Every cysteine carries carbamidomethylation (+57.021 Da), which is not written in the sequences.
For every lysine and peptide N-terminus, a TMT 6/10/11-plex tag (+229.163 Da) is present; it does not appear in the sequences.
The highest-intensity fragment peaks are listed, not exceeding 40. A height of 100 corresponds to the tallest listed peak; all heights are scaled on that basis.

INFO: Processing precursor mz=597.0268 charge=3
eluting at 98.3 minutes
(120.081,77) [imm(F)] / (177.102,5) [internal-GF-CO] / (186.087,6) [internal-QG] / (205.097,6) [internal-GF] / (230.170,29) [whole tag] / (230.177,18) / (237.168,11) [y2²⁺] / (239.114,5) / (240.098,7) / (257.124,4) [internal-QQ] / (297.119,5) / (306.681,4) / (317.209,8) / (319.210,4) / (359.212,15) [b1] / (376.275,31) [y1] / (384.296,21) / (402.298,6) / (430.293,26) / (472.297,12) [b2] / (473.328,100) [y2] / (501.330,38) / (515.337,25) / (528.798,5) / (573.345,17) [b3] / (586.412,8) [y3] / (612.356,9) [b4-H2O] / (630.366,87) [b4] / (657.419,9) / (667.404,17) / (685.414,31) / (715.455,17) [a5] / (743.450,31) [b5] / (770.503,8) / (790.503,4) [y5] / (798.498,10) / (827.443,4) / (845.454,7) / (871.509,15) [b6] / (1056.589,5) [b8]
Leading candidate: ELTGIQQGFLPK 99%
PTMs: only the fixed ones
Molecular formula: C77[13C]8H139N17[15N]2O22
Calculated monoisotopic mass: 1788.0551 Da
Mass error: +1.9 ppm
Explained intensity: 66%
Bond coverage: 11 of 11
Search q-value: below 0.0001
From protein: BAG family molecular chaperone regulator 1 (BAG1, Q99933)
Stretches of unproven order: none

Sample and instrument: Species of origin: Homo sapiens. Protease: trypsin. MS instrument: Q Exactive HF | fragmentation: HCD.